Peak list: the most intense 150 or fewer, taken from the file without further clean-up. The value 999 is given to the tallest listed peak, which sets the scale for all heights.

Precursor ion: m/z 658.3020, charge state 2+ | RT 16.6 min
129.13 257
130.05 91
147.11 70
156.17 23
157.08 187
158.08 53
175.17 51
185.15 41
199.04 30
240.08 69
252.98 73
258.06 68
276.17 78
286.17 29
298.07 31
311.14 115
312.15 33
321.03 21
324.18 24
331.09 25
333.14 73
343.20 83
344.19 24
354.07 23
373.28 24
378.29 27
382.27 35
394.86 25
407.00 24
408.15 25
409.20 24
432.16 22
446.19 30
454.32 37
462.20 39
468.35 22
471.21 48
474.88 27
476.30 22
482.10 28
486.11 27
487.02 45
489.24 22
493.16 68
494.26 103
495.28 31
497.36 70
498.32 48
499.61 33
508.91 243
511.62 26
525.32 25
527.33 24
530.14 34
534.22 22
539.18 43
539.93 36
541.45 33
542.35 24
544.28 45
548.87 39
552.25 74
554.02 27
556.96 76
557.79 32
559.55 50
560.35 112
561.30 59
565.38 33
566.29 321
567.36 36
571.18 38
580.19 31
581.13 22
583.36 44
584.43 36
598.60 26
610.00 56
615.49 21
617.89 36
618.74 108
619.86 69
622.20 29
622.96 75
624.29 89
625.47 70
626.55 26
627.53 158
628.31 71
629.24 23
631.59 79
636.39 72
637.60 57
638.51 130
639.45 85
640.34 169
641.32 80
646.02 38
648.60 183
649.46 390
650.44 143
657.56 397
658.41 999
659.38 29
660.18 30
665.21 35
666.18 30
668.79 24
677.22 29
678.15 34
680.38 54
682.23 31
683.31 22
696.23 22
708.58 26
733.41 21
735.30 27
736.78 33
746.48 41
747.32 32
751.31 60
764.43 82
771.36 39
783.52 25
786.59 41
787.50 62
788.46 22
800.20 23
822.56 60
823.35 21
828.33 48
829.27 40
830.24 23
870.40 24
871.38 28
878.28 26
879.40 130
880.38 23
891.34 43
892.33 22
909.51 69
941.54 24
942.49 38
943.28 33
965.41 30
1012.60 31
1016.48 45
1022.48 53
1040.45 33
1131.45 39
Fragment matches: 129.13 y1-H2O; 147.11 y1; 157.08 a2; 185.15 b2; 276.17 y2; 476.30 y4-H2O; 494.26 y4; 495.28 y4+i; 508.91 y9(2+); 534.22 b5-H2O; 552.25 b5; 565.38 y5; 566.29 y10(2+); 622.96 y11(2+); 636.39 y6; 649.46 p-H2O(2+); 680.38 b6; 733.41 b7-H2O; 751.31 b7; 764.43 y7; 822.56 b8; 879.40 y8; 880.38 y8+i; 891.34 b9-H2O; 909.51 b9; 1016.48 y9; 1022.48 b10-H2O; 1040.45 b10; 1131.45 y10
Putative peptide: AIDHDQAASMEK (prob. 0.99)
Modified residues: none | Share of listed intensity explained: 29% | Backbone bonds with an ion: 11 of 11 | Order not shown by the fragments: none

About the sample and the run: The study's record names Rhizobium sp. Leaf68 and Sphingomonas sp. Leaf257. Digestion protease: trypsin. Acquisition: HCD on Orbitrap Fusion. Low-resolution MS/MS; allow 0.5 m/z on fragment masses.